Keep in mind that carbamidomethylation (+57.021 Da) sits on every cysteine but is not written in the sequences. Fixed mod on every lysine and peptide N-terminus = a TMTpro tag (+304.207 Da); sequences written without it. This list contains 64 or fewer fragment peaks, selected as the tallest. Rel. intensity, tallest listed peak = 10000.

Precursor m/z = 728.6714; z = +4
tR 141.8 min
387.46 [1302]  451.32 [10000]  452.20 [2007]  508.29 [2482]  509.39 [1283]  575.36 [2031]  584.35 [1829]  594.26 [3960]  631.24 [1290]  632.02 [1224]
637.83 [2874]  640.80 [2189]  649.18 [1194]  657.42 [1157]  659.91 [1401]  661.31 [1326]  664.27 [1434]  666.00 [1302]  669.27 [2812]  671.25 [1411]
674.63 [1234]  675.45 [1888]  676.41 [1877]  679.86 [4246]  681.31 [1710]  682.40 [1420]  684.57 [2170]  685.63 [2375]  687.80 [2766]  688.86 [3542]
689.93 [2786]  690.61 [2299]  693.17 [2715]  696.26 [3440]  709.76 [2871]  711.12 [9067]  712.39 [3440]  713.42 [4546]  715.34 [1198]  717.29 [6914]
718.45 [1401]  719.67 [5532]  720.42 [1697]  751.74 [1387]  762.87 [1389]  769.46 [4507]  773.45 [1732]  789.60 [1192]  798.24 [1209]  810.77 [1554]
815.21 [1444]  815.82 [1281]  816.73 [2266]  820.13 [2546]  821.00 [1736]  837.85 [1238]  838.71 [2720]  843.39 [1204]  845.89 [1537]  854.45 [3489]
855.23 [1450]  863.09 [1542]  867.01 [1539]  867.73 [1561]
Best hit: LIASS[Phospho]PTLISGITSPPLLDSIK
Estimated probability: 0.75
Also possible: LIAS[Phospho]SPTLISGITSPPLLDSIK (confidence 0.05); LIASSPT[Phospho]LISGITSPPLLDSIK (confidence 0.05)
Protein's organism: Mus musculus
Peak labels for the leading candidate:
451.32,y1
769.46,b12++
854.45,b14-H2O++
820.13,b13++
816.73,y13++
452.20,y1 isotope

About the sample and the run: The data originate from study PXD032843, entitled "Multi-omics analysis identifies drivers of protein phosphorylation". Species sampled: Mus musculus. Sample conditions: strain: Collaborative Cross strains (mixed in multiplex); material: kidney; treatment: fasted 6 hours; extract: Fe-NTA phosphopeptide enrichment; multiplexed samples: male and female mice of 58 Collaborative Cross strains plus pooled reference. Protease used: trypsin. Fragmentation mode: CID. MS2 resolution: low (0.5 m/z tolerance).